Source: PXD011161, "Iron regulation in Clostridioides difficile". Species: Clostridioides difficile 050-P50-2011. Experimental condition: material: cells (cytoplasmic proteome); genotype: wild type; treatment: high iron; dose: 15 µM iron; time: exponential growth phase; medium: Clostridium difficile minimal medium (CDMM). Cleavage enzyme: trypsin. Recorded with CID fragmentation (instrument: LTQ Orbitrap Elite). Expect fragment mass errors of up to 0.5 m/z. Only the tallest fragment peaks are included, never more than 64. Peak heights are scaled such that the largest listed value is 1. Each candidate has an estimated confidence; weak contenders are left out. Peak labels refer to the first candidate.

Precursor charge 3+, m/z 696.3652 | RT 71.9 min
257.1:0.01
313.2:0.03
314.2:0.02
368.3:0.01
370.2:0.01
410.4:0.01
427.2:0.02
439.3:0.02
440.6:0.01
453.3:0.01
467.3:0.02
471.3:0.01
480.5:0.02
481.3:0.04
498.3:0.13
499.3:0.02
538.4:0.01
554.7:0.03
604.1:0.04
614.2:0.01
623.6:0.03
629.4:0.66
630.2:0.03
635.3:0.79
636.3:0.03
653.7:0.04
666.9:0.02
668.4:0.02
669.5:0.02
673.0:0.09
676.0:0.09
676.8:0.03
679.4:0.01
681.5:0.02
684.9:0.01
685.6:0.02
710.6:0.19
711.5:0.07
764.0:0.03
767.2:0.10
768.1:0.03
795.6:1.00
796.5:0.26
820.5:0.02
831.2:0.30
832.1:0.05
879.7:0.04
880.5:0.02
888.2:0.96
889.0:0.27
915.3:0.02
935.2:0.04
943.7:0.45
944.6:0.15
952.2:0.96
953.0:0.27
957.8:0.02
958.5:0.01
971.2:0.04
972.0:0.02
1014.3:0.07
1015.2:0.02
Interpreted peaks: y11++ 653.7, y12++ +N 710.6, y14++ +GI 795.6, y15++ +A 831.2, y16++ +N 888.2, y17++ +Q 952.2, y17+++ 635.3, y18+++ +I 673.0, b3 +AIQ 313.2, b5 +NA 498.3, b18++ 971.2, b5-NH3 481.3, y13++ or y6 767.2, b5 iso1 499.3
Leading candidate: AIQNAGINVVNLLM(+15.99)DDDKK, probability 0.99
Chemical formula: C88H151N25O31S | Mass error: +0.4 ppm | Matched intensity: 60% | Taxon: Clostridioides difficile | Neutral mass: 2086.074 Da